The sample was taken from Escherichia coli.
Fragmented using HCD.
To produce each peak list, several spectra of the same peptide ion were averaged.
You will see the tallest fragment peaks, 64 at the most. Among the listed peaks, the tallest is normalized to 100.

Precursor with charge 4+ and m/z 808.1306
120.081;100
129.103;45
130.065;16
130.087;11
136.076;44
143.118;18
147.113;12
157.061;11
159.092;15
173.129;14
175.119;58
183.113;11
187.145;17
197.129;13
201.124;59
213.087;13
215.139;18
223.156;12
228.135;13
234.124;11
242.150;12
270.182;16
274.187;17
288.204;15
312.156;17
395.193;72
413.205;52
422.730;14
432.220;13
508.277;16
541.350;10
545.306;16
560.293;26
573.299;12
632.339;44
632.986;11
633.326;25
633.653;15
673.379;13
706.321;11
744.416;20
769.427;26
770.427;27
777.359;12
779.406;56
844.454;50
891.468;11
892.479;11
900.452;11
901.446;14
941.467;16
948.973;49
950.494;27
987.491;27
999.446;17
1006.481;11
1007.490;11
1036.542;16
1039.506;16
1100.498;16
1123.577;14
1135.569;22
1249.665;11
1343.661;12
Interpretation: EWLHDSQM(+15.99)DLHDIHIGYSSGIFSLQER (fairly high, 90%)
Mods: oxidation on M8
Theoretical neutral mass: 3228.4935 Da
Matched intensity: 27%
Bond coverage: 8 of 26
Protein match: Biosynthetic arginine decarboxylase (speA, P21170)
Species: Escherichia coli
Stretches of unproven order: E1-I15, G16-Y17, S19-I21, Q25-E26
Explained peaks: imm(F) at 120.081 | imm(Y) at 136.076 | imm(W) at 159.092 | y1 at 175.119 | y3 at 432.220 | y4 at 545.306 | y5 at 632.339 | y6 at 779.406 | y9 at 1036.542 | y10 at 1123.577 | y12 at 1343.661